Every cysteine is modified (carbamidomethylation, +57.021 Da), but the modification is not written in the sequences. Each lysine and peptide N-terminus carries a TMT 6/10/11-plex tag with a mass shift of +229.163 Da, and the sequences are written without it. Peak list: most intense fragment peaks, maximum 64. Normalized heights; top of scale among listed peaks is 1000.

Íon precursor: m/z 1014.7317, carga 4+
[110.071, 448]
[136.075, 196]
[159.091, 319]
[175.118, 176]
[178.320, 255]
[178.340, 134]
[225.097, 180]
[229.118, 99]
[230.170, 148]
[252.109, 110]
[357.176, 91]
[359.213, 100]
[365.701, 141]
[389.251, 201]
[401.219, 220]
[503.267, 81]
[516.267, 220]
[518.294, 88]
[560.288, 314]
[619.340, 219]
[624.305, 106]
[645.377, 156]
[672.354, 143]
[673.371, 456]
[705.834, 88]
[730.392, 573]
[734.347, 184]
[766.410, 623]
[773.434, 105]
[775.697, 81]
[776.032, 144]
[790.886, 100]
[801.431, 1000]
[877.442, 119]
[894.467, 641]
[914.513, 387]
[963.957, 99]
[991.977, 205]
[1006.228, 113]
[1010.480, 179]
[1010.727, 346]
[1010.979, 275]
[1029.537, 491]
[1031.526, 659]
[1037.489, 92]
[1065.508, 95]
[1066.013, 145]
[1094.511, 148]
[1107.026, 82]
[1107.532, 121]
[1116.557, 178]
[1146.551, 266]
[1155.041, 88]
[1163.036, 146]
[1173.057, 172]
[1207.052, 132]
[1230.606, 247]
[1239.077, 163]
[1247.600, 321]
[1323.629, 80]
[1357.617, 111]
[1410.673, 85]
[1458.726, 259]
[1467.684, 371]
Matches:
#1 EGSGIGAIDSNLDWSHNFTNMLGYTDHQFTELTR - 99%
Calculated monoisotopic mass: 4054.8958 Da | Mass error: +0.5 ppm | Share of listed intensity explained: 88% | Protein: Citrate synthase, mitochondrial (CS, O75390) | Residues whose order the peaks leave open: G2-S3, S10-N11, L12-D13, W14-S15, T19-N20, L32-T33
Fragment matches: 110.071 imm H | 136.075 imm Y | 159.091 imm W | 175.118 y1 | 225.097 int(SH) | 229.118 int(ID) | 230.170 whole tag | 252.109 int(HN) | 357.176 int(GAID) | 359.213 b1 | 389.251 y3 | 503.267 b3 | 516.267 y8++ | 518.294 y4 | 560.288 b4 | 619.340 y5 | 624.305 y10++ | 645.377 a5 | 673.371 b5 | 705.834 y11++ | 730.392 b6 | 734.347 y12++ | 766.410 y6 | 773.434 a7 | 775.697 y19+++ | 776.032 y19+++ 13C | 790.886 y13++ | 801.431 b7 | 877.442 y7-NH3 | 894.467 y7 | 914.513 b8 | 963.957 y16++ | 991.977 b17++ | 1010.480 precursor-NH3++++ | 1010.727 precursor-NH3++++ 13C | 1010.979 precursor-NH3++++ 13C2 | 1029.537 b9 | 1031.526 y8 | 1037.489 y17++ | 1065.508 b18++ | 1066.013 b18++ 13C | 1094.511 y18++ | 1107.026 b19-H2O++ | 1107.532 b19-H2O++ 13C | 1146.551 y9 | 1163.036 y19++ | 1173.057 b20++ | 1230.606 b11 | 1247.600 y10 | 1323.629 b23++ | 1410.673 y11 | 1458.726 b13 | 1467.684 y12

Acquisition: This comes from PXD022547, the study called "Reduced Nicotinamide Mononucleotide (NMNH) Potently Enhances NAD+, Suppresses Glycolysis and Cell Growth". Species of origin: Homo sapiens. Conditions of this sample: material: cultured cells. Protease used: trypsin. Instrument = Orbitrap Fusion Lumos; fragmentation = HCD.